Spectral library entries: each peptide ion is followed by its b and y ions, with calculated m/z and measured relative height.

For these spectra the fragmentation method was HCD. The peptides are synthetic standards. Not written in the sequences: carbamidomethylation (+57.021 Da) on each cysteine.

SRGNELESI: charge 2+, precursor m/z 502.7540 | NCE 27
132.102,0.30 <y1>
219.134,0.74 <y2>
244.140,0.08 <b2>
272.627,0.03 <b5 2+>
329.169,0.05 <b6 2+>
393.691,0.04 <b7 2+>
437.207,0.05 <b8 2+>
544.247,0.32 <b5>
657.331,0.39 <b6>
786.374,1.00 <b7>
873.406,0.33 <b8>

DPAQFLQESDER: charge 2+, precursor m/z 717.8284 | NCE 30
175.119,0.08 <y1>
213.087,0.28 <b2>
284.124,0.39 <b3>
304.162,0.37 <y2>
412.183,0.39 <b4>
419.188,0.04 <y3>
438.707,0.01 <y7 2+>
506.221,0.16 <y4>
559.251,0.26 <b5>
576.270,0.03 <y9 2+>
611.789,0.01 <y10 2+>
635.263,0.26 <y5>
660.315,0.10 <y11 2+>
672.335,0.15 <b6>
763.322,0.49 <y6>
800.394,0.04 <b7>
876.406,0.71 <y7>
929.436,0.02 <b8>
1016.468,0.01 <b9>
1023.474,1.00 <y8>
1131.495,0.01 <b10>
1151.533,0.36 <y9>
1222.570,0.17 <y10>

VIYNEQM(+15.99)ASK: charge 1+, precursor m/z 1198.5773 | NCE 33
213.160,0.50 <b2>
305.182,0.30 <y3>
452.217,0.99 <y4>
580.276,0.68 <y5>
619.309,1.00 <b5>
709.319,0.47 <y6>
747.367,0.49 <b6>
823.361,0.51 <y7>
986.425,0.61 <y8>

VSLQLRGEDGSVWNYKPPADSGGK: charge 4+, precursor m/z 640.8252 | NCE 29
147.113,0.10 <y1>
187.108,0.22 <b2>
204.134,0.04 <y2>
316.156,0.05 <y7 2+>
348.188,0.22 <y4>
364.682,0.09 <y8 2+>
463.215,0.04 <y5>
567.283,0.08 <y11 2+>
602.948,0.04 <y17 3+>
631.305,0.09 <y7>
660.323,0.15 <y12 2+>
711.684,0.16 <y20 3+>
728.357,1.00 <y8>
738.371,0.04 <b20 3+>
754.370,0.38 <y21 3+>
767.382,0.09 <b21 3+>
771.389,0.03 <b14 2+>
781.884,0.13 <y15 2+>
786.389,0.09 <b22 3+>
792.064,0.55 <y22 3+>
821.075,0.93 <y23 3+>
839.397,0.10 <y16 2+>
856.452,0.15 <y9>
1019.516,0.05 <y10>
1055.548,0.08 <b10>
1133.559,0.06 <y11>
1142.580,0.10 <b11>
1241.648,0.04 <b12>
1319.638,0.03 <y12>

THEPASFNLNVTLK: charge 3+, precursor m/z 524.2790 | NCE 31
147.113,0.22 <y1>
233.108,0.07 <b4 2+>
239.114,0.48 <b2>
260.197,0.19 <y2>
268.627,0.02 <b5 2+>
312.143,0.09 <b6 2+>
344.224,0.03 <y6 2+>
361.245,0.40 <y3>
368.156,1.00 <b3>
385.677,0.02 <b7 2+>
401.245,0.02 <y7 2+>
442.698,0.03 <b8 2+>
460.313,0.34 <y4>
465.209,0.16 <b4>
474.779,0.02 <y8 2+>
499.241,0.05 <b9 2+>
536.246,0.45 <b5>
574.356,0.79 <y5>
623.278,0.59 <b6>
687.440,0.62 <y6>
770.347,0.28 <b7>
801.483,0.68 <y7>
884.390,0.34 <b8>
948.551,0.07 <y8>
997.474,0.02 <b9>
1035.583,0.02 <y9>
1111.517,0.02 <b10>

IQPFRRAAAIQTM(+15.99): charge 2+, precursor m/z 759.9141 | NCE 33
166.053,0.81 <y1>
242.150,1.00 <b2>
267.101,0.50 <y2>
395.159,0.12 <y3>
506.296,0.17 <b9 2+>
562.838,0.30 <b10 2+>
626.867,0.51 <b11 2+>
639.343,0.20 <y11 2+>
642.372,0.13 <b5>
677.391,0.63 <b12 2+>
877.456,0.10 <y8>

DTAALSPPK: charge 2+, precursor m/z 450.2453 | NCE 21
147.113,0.04 <y1>
217.082,0.43 <b2>
244.166,0.04 <y2>
271.171,0.01 <y5 2+>
288.119,0.18 <b3>
341.218,0.41 <y3>
342.208,0.10 <y7 2+>
359.156,0.26 <b4>
392.732,0.05 <y8 2+>
428.250,0.43 <y4>
472.240,0.09 <b5>
541.334,0.39 <y5>
559.272,0.08 <b6>
612.372,0.65 <y6>
656.325,0.01 <b7>
683.409,1.00 <y7>
753.378,0.01 <b8>

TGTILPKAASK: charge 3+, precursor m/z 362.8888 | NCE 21
147.113,0.03 <y1>
159.076,0.20 <b2>
188.613,0.01 <y4 2+>
234.145,0.03 <y2>
252.661,0.01 <y5 2+>
260.124,0.04 <b3>
301.187,0.16 <y6 2+>
305.182,0.03 <y3>
357.729,0.25 <y7 2+>
373.208,0.02 <b4>
376.219,0.10 <y4>
391.742,0.01 <b8 2+>
414.271,0.17 <y8 2+>
427.261,0.01 <b9 2+>
464.795,0.47 <y9 2+>
470.777,0.02 <b10 2+>
486.292,0.02 <b5>
493.306,1.00 <y10 2+>
504.314,0.04 <y5>
601.367,0.42 <y6>
714.451,0.14 <y7>
782.477,0.01 <b8>
827.535,0.02 <y8>
853.514,0.01 <b9>